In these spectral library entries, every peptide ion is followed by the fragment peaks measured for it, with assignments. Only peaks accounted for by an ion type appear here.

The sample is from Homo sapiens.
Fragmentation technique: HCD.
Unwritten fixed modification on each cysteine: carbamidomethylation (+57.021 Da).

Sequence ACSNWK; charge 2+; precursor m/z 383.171
pico 129.103 intens. 24 y_1-H2O
pico 130.087 intens. 23 y_1-NH3
pico 133.044 intens. 11 Imm-C(cam)
pico 147.113 intens. 36 y_1
pico 159.092 intens. 109 Imm-W
pico 232.076 intens. 56 b_2
pico 333.193 intens. 176 y_2
pico 338.648 intens. 25 y_5-H2O²⁺
pico 430.209 intens. 21 y_3-NH3
pico 447.236 intens. 71 y_3
pico 534.267 intens. 239 y_4
pico 548.197 intens. 30 int. CSNW
pico 676.291 intens. 73 y_5-H2O
pico 694.299 intens. 999 y_5
How sure: very strong

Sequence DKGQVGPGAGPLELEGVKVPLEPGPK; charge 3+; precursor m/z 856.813
pico 127.087 intens. 25 int. GP-CO
pico 129.103 intens. 236 y_1-H2O
pico 130.087 intens. 17 y_1-NH3
pico 147.114 intens. 29 y_1
pico 155.082 intens. 80 int. GP
pico 183.150 intens. 59 int. PL-CO
pico 186.090 intens. 56 int. GQ
pico 197.130 intens. 20 int. VP
pico 211.146 intens. 22 int. PL
pico 212.105 intens. 25 int. GPG
pico 226.120 intens. 145 b_2-H2O
pico 226.156 intens. 92 y_2-H2O
pico 227.103 intens. 21 b_2-NH3
pico 228.173 intens. 16 int. VK
pico 244.130 intens. 43 b_2
pico 244.167 intens. 168 y_2
pico 283.143 intens. 91 b_3-H2O
pico 283.178 intens. 18 y_3-H2O
pico 285.158 intens. 52 int. GQV
pico 300.158 intens. 61 int. LEG
pico 301.157 intens. 19 b_3
pico 301.189 intens. 87 y_3
pico 340.190 intens. 76 int. PLE
pico 342.177 intens. 21 int. GQVG
pico 380.233 intens. 65 y_4-H2O
pico 384.264 intens. 20 int. GVKV
pico 398.243 intens. 999 y_4
pico 412.185 intens. 55 b_4-NH3
pico 429.211 intens. 70 b_4
pico 500.288 intens. 63 a_5
pico 509.278 intens. 55 y_5-H2O
pico 510.272 intens. 54 b_5-H2O
pico 511.258 intens. 68 b_5-NH3
pico 527.287 intens. 23 y_5
pico 528.279 intens. 101 b_5
pico 567.288 intens. 22 b_6-H2O
pico 568.284 intens. 18 b_6-NH3
pico 585.302 intens. 44 b_6
pico 737.424 intens. 639 y_7
pico 810.419 intens. 16 b_9
pico 836.497 intens. 180 y_8
pico 880.007 intens. 24 y_17²⁺
pico 964.591 intens. 162 y_9
pico 992.568 intens. 59 y_20²⁺
pico 1021.075 intens. 71 y_21²⁺
pico 1120.683 intens. 128 y_11
pico 1206.627 intens. 21 b_13
pico 1249.728 intens. 53 y_12
pico 1362.809 intens. 56 y_13
How sure: very strong

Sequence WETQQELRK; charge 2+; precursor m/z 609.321
pico 129.103 intens. 63 y_1-H2O
pico 130.087 intens. 24 y_1-NH3
pico 147.114 intens. 54 y_1
pico 159.093 intens. 540 Imm-W
pico 212.105 intens. 31 int. TQ-H2O
pico 230.115 intens. 35 int. TQ
pico 288.136 intens. 227 a_2
pico 303.217 intens. 64 y_2
pico 316.132 intens. 426 b_2
pico 416.300 intens. 206 y_3
pico 417.183 intens. 95 b_3
pico 442.753 intens. 44 y_7-H2O²⁺
pico 443.246 intens. 29 y_7-NH3²⁺
pico 451.758 intens. 420 y_7²⁺
pico 507.276 intens. 34 y_8-H2O²⁺
pico 516.282 intens. 153 y_8²⁺
pico 527.761 intens. 107 b_8-NH3²⁺
pico 545.342 intens. 127 y_4
pico 600.317 intens. 165 precursor-H2O²⁺
pico 600.811 intens. 722 precursor-NH3²⁺
pico 673.404 intens. 379 y_5
pico 801.467 intens. 305 y_6
pico 885.470 intens. 53 y_7-NH3
pico 902.511 intens. 999 y_7
pico 1013.548 intens. 61 y_8-H2O
pico 1014.532 intens. 55 y_8-NH3
pico 1031.561 intens. 329 y_8
How sure: very strong

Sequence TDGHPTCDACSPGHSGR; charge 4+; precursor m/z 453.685
pico 133.043 intens. 287 Imm-C(cam)
pico 167.093 intens. 89 int. GH-CO
pico 171.113 intens. 45 int. PT-CO
pico 175.119 intens. 66 y_1
pico 189.087 intens. 85 a_2
pico 195.087 intens. 319 int. GH
pico 199.109 intens. 46 int. PT
pico 217.082 intens. 95 b_2
pico 228.619 intens. 73 y_4²⁺
pico 305.657 intens. 437 y_6²⁺
pico 310.113 intens. 357 int. DGH
pico 319.171 intens. 260 y_3
pico 347.100 intens. 55 int. CDA
pico 349.172 intens. 281 y_7²⁺
pico 429.183 intens. 71 y_8²⁺
pico 456.232 intens. 120 y_4
pico 464.706 intens. 75 y_9²⁺
pico 467.862 intens. 61 y_13³⁺
pico 474.165 intens. 71 int. PTCD
pico 513.254 intens. 378 y_5
pico 570.896 intens. 267 y_16³⁺
pico 602.235 intens. 76 y_11²⁺
pico 610.306 intens. 999 y_6
pico 652.762 intens. 70 y_12²⁺
pico 653.262 intens. 98 y_12²⁺ isotope
pico 692.274 intens. 72 y_13-H2O²⁺
pico 697.336 intens. 485 y_7
pico 701.285 intens. 362 y_13²⁺
pico 857.365 intens. 80 y_8
How sure: very strong

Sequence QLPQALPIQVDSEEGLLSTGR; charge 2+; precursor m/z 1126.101
pico 198.125 intens. 20 int. PQ-CO
pico 214.155 intens. 93 a_2
pico 224.140 intens. 25 b_2-H2O
pico 226.119 intens. 276 int. PQ
pico 242.150 intens. 40 b_2
pico 297.156 intens. 544 int. PQA
pico 339.203 intens. 107 b_3
pico 410.240 intens. 415 int. LPQA
pico 420.221 intens. 103 y_4
pico 450.237 intens. 197 b_4-NH3
pico 520.289 intens. 32 b_5-H2O
pico 521.272 intens. 305 b_5-NH3
pico 533.305 intens. 39 y_5
pico 538.299 intens. 211 b_5
pico 633.376 intens. 107 b_6-H2O
pico 634.364 intens. 85 b_6-NH3
pico 651.383 intens. 261 b_6
pico 703.420 intens. 81 y_7
pico 800.916 intens. 73 y_15²⁺
pico 857.460 intens. 29 y_16²⁺
pico 1005.534 intens. 375 y_19²⁺
pico 1006.033 intens. 540 y_19²⁺ isotope
pico 1048.536 intens. 182 y_10
pico 1117.095 intens. 139 precursor-H2O²⁺
pico 1117.599 intens. 254 precursor-NH3²⁺
pico 1163.548 intens. 122 y_11
pico 1262.627 intens. 39 y_12
pico 1263.635 intens. 45 y_12 isotope
pico 1390.689 intens. 46 y_13
pico 1583.787 intens. 37 y_15-NH3
pico 1600.821 intens. 999 y_15
pico 1713.922 intens. 84 y_16
pico 1714.917 intens. 104 y_16 isotope
How sure: very strong